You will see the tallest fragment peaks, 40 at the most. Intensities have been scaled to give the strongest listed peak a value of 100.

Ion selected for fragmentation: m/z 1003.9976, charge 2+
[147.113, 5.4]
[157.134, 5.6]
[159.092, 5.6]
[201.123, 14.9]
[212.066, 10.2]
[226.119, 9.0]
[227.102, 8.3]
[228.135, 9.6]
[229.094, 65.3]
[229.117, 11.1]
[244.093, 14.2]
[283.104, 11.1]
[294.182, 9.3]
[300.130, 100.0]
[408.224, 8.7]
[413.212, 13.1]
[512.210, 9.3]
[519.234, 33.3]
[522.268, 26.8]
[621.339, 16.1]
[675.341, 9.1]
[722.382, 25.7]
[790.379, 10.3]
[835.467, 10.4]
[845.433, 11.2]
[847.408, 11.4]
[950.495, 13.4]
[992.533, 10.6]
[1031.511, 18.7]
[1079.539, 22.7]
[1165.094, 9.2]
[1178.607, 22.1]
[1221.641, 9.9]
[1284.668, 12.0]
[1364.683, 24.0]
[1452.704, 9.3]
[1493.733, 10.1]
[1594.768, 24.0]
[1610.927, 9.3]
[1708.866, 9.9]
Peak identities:
* 147.113 = y(1)+ +K
* 294.182 = y(2)+ +F
* 408.224 = y(3)+ +N
* 522.268 = y(4)+ +N
* 621.339 = y(5)+ +V
* 722.382 = y(6)+ +T
* 835.467 = y(7)+ +I
* 950.495 = y(8)+ +D
* 1079.539 = y(9)+ +E
* 1178.607 = y(10)+ +V
* 1364.683 = y(11)+ +W
* 1493.733 = y(12)+ +E
* 1594.768 = y(13)+ +T
* 229.094 = b(2)+ +NN
* 300.130 = b(3)+ +A
* 413.212 = b(4)+ +I
* 845.433 = y(14)-H2O++
* 212.066 = b(2)-NH3+
* 283.104 = b(3)-NH3+
* 201.123 = internal TV
* 229.117 = internal VE
* 159.092 = Imm-W
Shortlist:
* NNAITEWVEDITVNNFK (secure, 99%)
Elemental formula: C89H135N23O30
Theoretical neutral mass: 2005.9745 Da
Bond coverage: 15 of 16
Protein: Kazal-like domain-containing protein (NEMVEDRAFT_v1g196762, A7RGA2)
Protein's organism: Nematostella vectensis
Observed mass: 2005.981 Da

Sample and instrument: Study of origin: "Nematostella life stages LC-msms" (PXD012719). Organism(s): Nematostella vectensis. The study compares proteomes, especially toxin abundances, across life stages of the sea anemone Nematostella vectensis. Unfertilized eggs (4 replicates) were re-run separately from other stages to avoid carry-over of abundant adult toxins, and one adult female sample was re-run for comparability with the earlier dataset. Digested with trypsin. Note that the data were acquired on Q Exactive with HCD fragmentation.